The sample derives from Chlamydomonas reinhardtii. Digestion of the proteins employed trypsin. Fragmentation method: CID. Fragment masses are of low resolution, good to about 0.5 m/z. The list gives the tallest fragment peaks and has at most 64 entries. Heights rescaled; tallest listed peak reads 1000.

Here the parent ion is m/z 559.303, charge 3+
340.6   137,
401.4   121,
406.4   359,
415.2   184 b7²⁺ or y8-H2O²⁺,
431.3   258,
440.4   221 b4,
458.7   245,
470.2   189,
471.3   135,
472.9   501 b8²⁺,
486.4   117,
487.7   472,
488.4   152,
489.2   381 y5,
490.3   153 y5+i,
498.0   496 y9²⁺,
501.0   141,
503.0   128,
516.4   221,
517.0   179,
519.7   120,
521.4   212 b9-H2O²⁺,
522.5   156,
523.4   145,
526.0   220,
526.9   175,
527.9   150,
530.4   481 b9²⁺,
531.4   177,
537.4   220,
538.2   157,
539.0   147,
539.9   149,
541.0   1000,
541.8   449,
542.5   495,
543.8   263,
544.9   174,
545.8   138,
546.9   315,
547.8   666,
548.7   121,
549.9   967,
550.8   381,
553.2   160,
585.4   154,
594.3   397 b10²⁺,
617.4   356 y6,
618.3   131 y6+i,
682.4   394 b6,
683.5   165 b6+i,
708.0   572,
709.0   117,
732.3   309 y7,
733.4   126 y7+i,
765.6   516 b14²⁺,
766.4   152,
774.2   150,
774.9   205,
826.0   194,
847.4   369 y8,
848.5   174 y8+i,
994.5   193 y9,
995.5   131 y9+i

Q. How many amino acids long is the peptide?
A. Residue count: 15.

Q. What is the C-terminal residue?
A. K, lysine.

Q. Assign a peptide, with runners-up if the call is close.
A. RGIINKFDDKPGGMK 99%

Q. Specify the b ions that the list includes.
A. b4, b6, b8, b9, b10 and b14.